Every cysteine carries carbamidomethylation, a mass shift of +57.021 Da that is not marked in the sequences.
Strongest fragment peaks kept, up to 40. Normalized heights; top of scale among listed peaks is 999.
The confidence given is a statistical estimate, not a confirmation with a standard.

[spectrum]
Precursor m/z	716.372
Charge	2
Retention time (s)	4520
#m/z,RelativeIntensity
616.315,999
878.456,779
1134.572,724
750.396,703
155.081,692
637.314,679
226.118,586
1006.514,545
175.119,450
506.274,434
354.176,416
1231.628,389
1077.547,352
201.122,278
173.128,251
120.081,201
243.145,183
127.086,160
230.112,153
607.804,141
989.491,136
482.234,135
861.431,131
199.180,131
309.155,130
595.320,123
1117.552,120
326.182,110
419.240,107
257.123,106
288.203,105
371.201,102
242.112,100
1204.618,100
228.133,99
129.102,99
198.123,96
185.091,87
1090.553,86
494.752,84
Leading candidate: LSPGAQQLMSMIR - near certain
PTMs: none
Theoretical neutral mass: 1430.7374 Da
Share of listed intensity explained: 87%
Backbone bonds with an ion: 11 of 12
Measured neutral mass: 1430.729 Da
Residues whose order the peaks leave open: L1-S2
Peak labels: 127.09 [PG-CO internal] | 155.08 [PG internal] | 173.13 [a2] | 175.12 [y1] | 185.09 [SP internal] | 201.12 [b2] | 226.12 [PGA internal] | 242.11 [SPG internal] | 257.12 [QQ internal] | 288.20 [y2] | 354.18 [PGAQ internal] | 419.24 [y3] | 482.23 [PGAQQ internal] | 494.75 [y8-H2O++] | 506.27 [y4] | 595.32 [PGAQQL internal] | 607.80 [y11-NH3++] | 616.32 [y11++] | 637.31 [y5] | 750.40 [y6] | 861.43 [y7-NH3] | 878.46 [y7] | 989.49 [y8-NH3] | 1006.51 [y8] | 1077.55 [y9] | 1117.55 [y10-NH3] | 1134.57 [y10] | 1231.63 [y11]

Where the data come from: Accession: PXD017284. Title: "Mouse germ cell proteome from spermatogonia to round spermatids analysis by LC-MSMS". The origin of the sample is Mus musculus. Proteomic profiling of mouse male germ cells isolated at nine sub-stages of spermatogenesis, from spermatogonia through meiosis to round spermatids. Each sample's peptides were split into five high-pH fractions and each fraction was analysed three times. Sample conditions: material: male germ cells; fraction: fraction 5. The proteins underwent trypsin digestion. For these measurements the instrument was Q Exactive HF and fragmentation was done by HCD.